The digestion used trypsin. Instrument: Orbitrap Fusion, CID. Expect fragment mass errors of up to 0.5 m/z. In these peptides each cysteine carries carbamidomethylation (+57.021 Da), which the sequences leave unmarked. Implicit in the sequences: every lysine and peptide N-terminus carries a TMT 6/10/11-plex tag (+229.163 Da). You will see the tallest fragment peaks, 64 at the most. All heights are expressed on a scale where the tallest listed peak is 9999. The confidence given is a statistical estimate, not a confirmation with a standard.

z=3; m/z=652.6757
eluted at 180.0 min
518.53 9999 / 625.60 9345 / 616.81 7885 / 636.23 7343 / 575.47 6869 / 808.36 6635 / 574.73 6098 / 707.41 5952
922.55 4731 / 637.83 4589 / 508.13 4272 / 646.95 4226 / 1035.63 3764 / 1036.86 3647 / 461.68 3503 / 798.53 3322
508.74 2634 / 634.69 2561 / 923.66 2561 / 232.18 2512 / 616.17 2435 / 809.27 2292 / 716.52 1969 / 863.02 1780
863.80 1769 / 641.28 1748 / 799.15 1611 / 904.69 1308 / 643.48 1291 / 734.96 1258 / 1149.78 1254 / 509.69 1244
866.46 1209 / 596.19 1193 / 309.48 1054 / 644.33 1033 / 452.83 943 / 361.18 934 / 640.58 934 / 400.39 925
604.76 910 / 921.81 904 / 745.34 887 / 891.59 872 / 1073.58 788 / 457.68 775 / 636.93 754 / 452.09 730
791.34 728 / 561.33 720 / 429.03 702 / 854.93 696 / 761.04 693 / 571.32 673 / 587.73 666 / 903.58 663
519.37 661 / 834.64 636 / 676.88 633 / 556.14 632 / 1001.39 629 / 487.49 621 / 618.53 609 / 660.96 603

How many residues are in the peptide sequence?
15 amino acid residues.

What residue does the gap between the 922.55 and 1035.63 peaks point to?
The observed gap, 113.08, agrees with the residue mass of leucine or isoleucine (L/I), 113.08.

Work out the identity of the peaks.
y2 232.18
y3 361.18
y8^2+ 461.68
y4 508.13
b7^2+ 518.53
b8^2+ 574.73
b9^2+ 625.60
y5 636.23
p-H2O^3+ 646.95
b10^2+ 660.96
y6 707.41
y7-NH3 791.34
b12^2+ 798.53
y7 808.36
y7 M+1 809.27
b13^2+ 863.02
b14^2+ 891.59
y8-H2O 903.58
b6 922.55
b6 M+1 923.66
b7 1035.63
y10-H2O 1073.58

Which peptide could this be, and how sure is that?
1. LEDFMGLLTAQFEGR | very high, 99%

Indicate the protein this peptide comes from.
Uncharacterized protein (PAPYR_4490, A0ABQ8UJN3), residues 159 to 173.

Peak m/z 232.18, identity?
The signal at m/z 232.18 is annotated y2: the last 2 residues (GR), charge 1+.